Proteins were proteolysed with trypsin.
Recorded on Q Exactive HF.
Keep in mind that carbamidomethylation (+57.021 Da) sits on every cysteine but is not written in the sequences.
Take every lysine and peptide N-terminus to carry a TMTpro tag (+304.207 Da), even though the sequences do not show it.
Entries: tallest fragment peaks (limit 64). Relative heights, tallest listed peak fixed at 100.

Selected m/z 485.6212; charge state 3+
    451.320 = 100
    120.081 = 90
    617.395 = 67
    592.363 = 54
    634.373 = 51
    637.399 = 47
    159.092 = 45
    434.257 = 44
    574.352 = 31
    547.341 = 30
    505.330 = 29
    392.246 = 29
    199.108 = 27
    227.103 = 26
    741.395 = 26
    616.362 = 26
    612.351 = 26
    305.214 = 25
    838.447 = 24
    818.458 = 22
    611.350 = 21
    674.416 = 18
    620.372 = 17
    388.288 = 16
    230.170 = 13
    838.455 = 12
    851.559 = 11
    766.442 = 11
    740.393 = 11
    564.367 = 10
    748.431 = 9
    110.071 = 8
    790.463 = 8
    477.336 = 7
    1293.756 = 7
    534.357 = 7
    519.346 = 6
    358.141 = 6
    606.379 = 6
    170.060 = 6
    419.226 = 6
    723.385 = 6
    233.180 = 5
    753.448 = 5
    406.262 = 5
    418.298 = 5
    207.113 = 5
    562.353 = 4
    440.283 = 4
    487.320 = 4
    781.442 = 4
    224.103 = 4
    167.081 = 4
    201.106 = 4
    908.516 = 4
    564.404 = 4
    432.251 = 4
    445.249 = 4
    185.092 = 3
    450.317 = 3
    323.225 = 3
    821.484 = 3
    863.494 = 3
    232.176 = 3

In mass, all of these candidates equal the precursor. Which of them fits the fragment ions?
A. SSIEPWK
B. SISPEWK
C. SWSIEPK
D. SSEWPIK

B; SISPEWK. The b and y ion matches total 7 for A, 9 for B, 2 for C and 3 for D.

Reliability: very high, 99%
Fragment ions: {"immonium W": 159.09, "cleaved tag": 305.21, "b1": 392.25, "y4++": 432.25, "y1": 451.32, "a2": 477.34, "b2-H2O": 487.32, "b2": 505.33, "a3": 564.37, "b3-H2O": 574.35, "b3": 592.36, "y2-NH3": 620.37, "y2": 637.40, "y3-H2O": 748.43, "y3": 766.44, "a5": 790.46, "b5": 818.46, "y4": 863.49}